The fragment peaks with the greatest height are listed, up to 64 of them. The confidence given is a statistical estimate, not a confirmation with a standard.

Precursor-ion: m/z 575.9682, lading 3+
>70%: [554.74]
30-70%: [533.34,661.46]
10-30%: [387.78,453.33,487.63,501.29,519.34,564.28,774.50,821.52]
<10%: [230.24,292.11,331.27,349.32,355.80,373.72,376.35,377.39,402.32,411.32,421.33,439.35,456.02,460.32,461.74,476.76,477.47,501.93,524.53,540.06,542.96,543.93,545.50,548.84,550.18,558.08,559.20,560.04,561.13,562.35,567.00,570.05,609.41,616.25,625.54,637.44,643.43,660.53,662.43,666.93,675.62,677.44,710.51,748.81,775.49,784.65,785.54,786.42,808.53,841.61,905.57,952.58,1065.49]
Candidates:
#1 (tmt)-FM(ox)IHMC(cam)PSTK(tmt) - 0.99
Precursor error: +0.6 ppm | Explained intensity: 47% | From protein: DNA ligase 4 (LIG4, P49917) | Protein positions: 742-751 | Precursor neutral mass: 1724.883 Da | Residues whose order the peaks leave open: F1-I3
What each peak is: 331.27 is y4++, 376.35 is y1, 387.78 is b4++, 411.32 is y5++, 453.33 is b5++, 476.76 is y6++, 477.47 is y2, 533.34 is b6++, 545.50 is y7++, 564.28 is y3, 637.44 is b3, 661.46 is y4, 662.43 is y4 isotope, 774.50 is b4, 775.49 is b4 isotope, 821.52 is y5, 905.57 is b5, 952.58 is y6, 1065.49 is b6

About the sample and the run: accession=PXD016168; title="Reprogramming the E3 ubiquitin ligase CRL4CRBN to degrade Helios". The sample under study is from Homo sapiens. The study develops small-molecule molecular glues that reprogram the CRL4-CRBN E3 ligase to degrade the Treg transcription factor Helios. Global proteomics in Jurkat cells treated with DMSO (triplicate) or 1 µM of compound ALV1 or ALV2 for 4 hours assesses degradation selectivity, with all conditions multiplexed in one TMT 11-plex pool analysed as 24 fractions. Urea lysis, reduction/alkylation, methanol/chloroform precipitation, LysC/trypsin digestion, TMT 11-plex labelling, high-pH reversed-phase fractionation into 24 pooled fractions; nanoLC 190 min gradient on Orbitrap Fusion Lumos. Conditions of this sample: run type: fraction series; strain: Jurkat; material: cells; health: T-cell acute lymphoblastic leukemia cell line; time: 4 hours; tmt channels: vehicle (DMSO) x3, ALV1 1 µM, ALV2 1 µM; fraction: 16. The protein sample was treated with trypsin for digestion. Acquired on Orbitrap Fusion Lumos with CID. The fragment scans are low resolution (about ±0.5 m/z).